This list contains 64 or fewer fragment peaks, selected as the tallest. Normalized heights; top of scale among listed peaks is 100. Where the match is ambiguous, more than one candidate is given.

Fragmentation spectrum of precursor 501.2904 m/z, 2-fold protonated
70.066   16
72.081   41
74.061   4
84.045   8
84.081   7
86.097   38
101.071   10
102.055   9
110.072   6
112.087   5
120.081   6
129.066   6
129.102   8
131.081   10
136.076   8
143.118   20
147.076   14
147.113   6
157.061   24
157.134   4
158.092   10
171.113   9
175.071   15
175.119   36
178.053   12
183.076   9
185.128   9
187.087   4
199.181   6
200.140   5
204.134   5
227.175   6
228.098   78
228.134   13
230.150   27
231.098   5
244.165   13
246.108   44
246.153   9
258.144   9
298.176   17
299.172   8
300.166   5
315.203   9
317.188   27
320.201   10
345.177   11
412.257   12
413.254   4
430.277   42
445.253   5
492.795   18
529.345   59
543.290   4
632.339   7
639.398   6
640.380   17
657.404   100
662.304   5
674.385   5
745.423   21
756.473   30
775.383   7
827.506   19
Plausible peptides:
- SSAVQVLAAR [secure, 99%]
Modified residues: none
Monoisotopic mass: 1000.5665 Da
Precursor error: -0.3 ppm
Matched intensity: 69%
Organism: Amycolatopsis mediterranei
Fragment ions:
- Imm-V, 72.081
- Imm-Q-NH3, 84.045
- Imm-L/I, 86.097
- Imm-Q, 101.071
- Imm-R-NH3, 112.087
- int. AV-CO, 143.118
- a2+, 147.076
- b2-H2O+, 157.061
- int. LA-CO, 157.134
- y1-NH3+, 158.092
- int. AV, 171.113
- b2+, 175.071
- y1+, 175.119
- int. LA, 185.128
- int. VQ-CO, 200.140
- b3-H2O+, 228.098
- int. VQ, 228.134
- b3+, 246.108
- y2+, 246.153
- int. SAV, 258.144
- int. AVQ, 299.172
- y3-NH3+, 300.166
- b4+, 345.177
- int. QVLA, 412.257
- y4-NH3+, 413.254
- y4+, 430.277
- y5+, 529.345
- y6-NH3+, 640.380
- y6+, 657.404
- y7+, 756.473
- y8+, 827.506

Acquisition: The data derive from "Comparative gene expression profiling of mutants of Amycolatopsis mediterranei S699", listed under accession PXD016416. Sample species: Amycolatopsis mediterranei S699. Conditions of this sample: material: cells. Proteolysis: trypsin. The spectra were recorded on Q Exactive.